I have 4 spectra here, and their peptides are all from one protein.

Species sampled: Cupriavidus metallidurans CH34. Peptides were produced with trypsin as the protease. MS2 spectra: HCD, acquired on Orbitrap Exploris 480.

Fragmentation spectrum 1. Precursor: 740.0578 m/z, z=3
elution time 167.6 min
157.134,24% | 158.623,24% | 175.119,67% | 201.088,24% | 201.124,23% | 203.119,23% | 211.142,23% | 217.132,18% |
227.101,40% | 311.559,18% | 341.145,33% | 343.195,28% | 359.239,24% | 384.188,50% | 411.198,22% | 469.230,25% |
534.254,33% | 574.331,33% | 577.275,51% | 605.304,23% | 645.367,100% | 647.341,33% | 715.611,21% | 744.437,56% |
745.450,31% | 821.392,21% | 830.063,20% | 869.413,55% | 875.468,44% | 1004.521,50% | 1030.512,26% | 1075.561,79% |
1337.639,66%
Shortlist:
1. LADAYLPTNAIAEMVASLQAR	firm, 98%
Matched peaks:
157.134 → a2
175.119 → y1
201.088 → int AE
201.124 → int SL
211.142 → int LP
384.188 → int PTNA
534.254 → b5
574.331 → y5
645.367 → y6
647.341 → b6
744.437 → y7
875.468 → y8
1004.521 → y9
1030.512 → b10
1075.561 → y10

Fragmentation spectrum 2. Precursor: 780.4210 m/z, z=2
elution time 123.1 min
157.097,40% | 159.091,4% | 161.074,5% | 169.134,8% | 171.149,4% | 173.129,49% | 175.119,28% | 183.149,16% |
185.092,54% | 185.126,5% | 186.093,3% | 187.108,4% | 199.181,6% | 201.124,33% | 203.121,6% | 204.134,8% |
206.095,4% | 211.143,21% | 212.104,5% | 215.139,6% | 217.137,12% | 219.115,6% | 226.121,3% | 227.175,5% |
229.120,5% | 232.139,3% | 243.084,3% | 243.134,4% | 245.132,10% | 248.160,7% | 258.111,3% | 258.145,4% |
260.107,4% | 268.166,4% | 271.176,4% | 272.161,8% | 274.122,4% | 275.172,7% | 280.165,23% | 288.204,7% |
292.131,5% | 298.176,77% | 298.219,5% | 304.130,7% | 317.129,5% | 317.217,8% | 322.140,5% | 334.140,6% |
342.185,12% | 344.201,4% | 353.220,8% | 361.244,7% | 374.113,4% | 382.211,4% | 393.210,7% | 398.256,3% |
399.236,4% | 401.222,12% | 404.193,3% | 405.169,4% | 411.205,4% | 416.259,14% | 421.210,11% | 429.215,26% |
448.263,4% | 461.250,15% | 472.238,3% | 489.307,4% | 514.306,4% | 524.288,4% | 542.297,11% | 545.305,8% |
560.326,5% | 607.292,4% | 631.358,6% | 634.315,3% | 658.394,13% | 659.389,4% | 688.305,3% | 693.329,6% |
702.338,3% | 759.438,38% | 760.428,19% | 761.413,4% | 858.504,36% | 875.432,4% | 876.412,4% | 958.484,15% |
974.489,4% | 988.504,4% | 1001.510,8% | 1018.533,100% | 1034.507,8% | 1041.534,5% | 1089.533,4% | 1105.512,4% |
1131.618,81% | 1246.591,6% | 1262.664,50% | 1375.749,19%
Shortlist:
1. SPLMLC[+57.0215]VTLEQIR	firm, 99%
Matched peaks:
157.097 → a2
173.129 → int VT-CO
175.119 → y1
183.149 → int PL-CO
185.092 → b2
186.093 → b2 isotope
201.124 → int VT
211.143 → int PL
215.139 → int TL
217.137 → int LM-CO
243.134 → int LE
245.132 → int LM
260.107 → int C[+57.0215]V
271.176 → y2-NH3
274.122 → int LC[+57.0215]
280.165 → b3-H2O
288.204 → y2
298.176 → b3
342.185 → int PLM
399.236 → y3-NH3
401.222 → a4
411.205 → b4-H2O
416.259 → y3
429.215 → b4
472.238 → int TLEQ
514.306 → a5
524.288 → b5-H2O
542.297 → b5
545.305 → y4
658.394 → y5
702.338 → b6
759.438 → y6
858.504 → y7
1001.510 → y8-NH3
1018.533 → y8
1131.618 → y9
1262.664 → y10
1375.749 → y11

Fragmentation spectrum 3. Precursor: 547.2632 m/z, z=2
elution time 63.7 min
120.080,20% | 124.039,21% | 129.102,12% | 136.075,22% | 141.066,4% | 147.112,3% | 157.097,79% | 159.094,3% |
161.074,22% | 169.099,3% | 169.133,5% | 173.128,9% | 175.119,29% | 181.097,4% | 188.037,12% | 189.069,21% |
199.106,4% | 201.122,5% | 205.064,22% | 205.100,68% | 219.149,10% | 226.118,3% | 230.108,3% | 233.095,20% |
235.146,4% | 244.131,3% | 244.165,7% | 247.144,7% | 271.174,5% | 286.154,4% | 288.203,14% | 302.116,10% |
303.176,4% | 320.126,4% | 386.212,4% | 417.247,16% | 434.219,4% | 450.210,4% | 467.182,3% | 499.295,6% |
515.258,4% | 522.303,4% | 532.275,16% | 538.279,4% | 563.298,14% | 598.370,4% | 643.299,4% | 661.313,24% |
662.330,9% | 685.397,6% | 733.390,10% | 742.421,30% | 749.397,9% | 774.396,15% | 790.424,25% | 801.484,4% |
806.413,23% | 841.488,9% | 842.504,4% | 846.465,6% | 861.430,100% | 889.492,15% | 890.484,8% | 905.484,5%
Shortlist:
1. TMSLEDELR	firm, 99%
Matched peaks:
175.119 → y1
205.100 → a2
233.095 → b2
271.174 → y2-NH3
288.203 → y2
302.116 → b3-H2O
320.126 → b3
417.247 → y3
532.275 → y4
643.299 → y5-H2O
661.313 → y5
774.396 → y6
861.430 → y7
Probably co-isolated: GMVGSVLM[+15.9949]QR (2+), giving b2 189.069, y2 303.176, y3 450.210, y4 563.298, y6 749.397, y7 806.413, y8 905.484

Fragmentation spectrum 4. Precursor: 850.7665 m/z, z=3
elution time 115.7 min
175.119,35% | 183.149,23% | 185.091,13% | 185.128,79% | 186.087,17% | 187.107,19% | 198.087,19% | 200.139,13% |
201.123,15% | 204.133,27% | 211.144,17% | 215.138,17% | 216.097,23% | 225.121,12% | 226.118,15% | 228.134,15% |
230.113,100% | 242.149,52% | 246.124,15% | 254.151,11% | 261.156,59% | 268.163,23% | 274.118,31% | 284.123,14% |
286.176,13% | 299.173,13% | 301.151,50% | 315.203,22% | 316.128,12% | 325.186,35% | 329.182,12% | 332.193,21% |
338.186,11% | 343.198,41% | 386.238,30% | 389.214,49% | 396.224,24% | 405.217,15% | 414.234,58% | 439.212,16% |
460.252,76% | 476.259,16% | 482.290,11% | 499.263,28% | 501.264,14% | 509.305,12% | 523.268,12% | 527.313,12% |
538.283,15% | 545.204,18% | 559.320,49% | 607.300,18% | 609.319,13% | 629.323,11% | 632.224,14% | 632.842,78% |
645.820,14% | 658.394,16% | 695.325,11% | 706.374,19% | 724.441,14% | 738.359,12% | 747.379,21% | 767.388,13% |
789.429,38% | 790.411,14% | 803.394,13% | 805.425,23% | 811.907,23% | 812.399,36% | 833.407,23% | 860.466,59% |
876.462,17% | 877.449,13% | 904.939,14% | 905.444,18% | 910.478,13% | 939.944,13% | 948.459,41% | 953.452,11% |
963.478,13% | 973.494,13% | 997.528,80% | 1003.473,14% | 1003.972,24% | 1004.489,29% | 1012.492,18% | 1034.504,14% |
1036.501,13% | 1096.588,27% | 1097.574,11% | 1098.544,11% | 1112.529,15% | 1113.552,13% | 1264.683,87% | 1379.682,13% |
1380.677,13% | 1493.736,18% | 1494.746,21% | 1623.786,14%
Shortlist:
1. AITGALQSWENDPAVHAMVVAGAGGK	firm, 99%
Matched peaks:
185.128 → b2
186.087 → int GAG
187.107 → y2-NH3
198.087 → int QS-H2O
204.133 → y2
215.138 → int IT
216.097 → int QS
228.134 → int VAG
230.113 → int TGA
242.149 → int LQ
246.124 → int SW-CO
261.156 → y3
268.163 → b3-H2O
274.118 → int SW
284.123 → int DPA
286.176 → b3
299.173 → int VAGA
315.203 → a4
316.128 → int WE
325.186 → b4-H2O
329.182 → int LQS
332.193 → y4
343.198 → b4
386.238 → a5
389.214 → y5
396.224 → b5-H2O
414.234 → b5
439.212 → int VHAM
460.252 → y6
476.259 → int PAVHA
499.263 → y11^2
509.305 → b6-H2O
527.313 → b6
559.320 → y7
607.300 → int PAVHAM
632.842 → y14^2
658.394 → y8
747.379 → y16^2
789.429 → y9
803.394 → y17-NH3^2
811.907 → y17^2
860.466 → y10
904.939 → y18^2
905.444 → y18^2 isotope
910.478 → b9-H2O
939.944 → y19-NH3^2
948.459 → y19^2
997.528 → y11
1003.473 → y20-H2O^2
1003.972 → y20-NH3^2
1012.492 → y20^2
1096.588 → y12
1264.683 → y14
1493.736 → y16
1494.746 → y16 isotope

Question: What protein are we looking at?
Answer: 3-hydroxyisobutyryl-CoA hydrolase (Rmet_2022, Q1LLS5).

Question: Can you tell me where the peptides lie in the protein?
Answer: AITGALQSWENDPAVHAMVVAGAGGK (57-82), LADAYLPTNAIAEMVASLQAR (202-222), SPLMLCVTLEQIR (294-306), TMSLEDELR (310-318).

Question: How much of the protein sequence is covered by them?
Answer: 69 of its 383 residues (18%).